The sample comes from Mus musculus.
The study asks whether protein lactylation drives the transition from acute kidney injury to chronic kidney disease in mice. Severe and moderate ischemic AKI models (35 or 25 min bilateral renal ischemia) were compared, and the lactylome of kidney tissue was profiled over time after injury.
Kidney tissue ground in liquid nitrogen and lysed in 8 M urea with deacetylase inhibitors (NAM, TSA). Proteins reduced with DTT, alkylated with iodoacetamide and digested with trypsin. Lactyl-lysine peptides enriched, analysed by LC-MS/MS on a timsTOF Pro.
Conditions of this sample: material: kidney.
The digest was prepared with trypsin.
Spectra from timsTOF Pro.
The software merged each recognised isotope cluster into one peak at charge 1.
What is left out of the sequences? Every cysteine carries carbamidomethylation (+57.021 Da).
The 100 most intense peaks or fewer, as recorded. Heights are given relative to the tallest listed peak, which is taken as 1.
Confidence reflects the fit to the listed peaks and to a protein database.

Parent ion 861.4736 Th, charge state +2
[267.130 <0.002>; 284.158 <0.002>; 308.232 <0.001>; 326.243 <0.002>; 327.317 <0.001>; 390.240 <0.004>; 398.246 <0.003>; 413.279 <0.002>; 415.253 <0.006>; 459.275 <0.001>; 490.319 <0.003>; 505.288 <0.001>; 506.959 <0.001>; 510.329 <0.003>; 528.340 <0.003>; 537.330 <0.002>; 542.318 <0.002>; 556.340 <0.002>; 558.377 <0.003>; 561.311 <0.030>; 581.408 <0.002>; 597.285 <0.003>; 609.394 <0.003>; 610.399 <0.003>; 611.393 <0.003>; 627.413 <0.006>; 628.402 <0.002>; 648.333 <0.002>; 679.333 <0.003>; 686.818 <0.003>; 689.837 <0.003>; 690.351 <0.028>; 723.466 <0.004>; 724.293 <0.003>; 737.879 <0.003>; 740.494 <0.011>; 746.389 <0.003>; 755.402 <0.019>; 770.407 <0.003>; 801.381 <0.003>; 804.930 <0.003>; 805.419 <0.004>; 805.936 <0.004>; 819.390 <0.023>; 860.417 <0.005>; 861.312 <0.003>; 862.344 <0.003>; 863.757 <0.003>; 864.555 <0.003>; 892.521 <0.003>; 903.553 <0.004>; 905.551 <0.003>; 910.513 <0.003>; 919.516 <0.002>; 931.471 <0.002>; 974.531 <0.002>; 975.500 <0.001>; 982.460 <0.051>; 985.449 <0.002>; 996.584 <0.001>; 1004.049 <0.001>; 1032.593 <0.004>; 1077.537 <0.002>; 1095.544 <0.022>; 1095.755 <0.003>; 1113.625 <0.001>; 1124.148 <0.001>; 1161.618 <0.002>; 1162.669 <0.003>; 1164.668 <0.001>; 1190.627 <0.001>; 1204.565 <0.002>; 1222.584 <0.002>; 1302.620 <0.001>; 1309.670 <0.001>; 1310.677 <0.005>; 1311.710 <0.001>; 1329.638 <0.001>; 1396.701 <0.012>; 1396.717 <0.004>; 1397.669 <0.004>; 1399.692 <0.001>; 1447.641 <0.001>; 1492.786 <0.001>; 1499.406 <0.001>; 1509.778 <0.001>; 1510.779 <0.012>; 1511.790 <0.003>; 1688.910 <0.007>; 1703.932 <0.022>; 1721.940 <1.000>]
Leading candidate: LVLSK[hydroxyisobutyryl]LYEEGSNKR
ID confidence: probable
Matched intensity: 87%
Cleavages seen: 9 of 13
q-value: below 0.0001
From protein: Proteasome subunit alpha type-3 (Psma3, O70435)
Residues: 53-66
Protein's organism: Mus musculus
Measured neutral mass: 1720.933 Da
Peak identities:
y5 561.311
y6 690.351
y7 819.390
y8 982.460
y9 1095.544
y10 1309.670
y11 1396.701
y12 1509.778
y12^2 755.402
y13^2 804.930
b3 326.243
b4 413.279
b5 627.413
b6 740.494
b7 903.553
b8 1032.593
b9 1161.618
y7-H2O 801.381
y9-H2O 1077.537
y12-NH3 1492.786
y12-H2O^2 746.389
b3-H2O 308.232
b5-H2O 609.394
b6-NH3 723.466
precursor 1721.940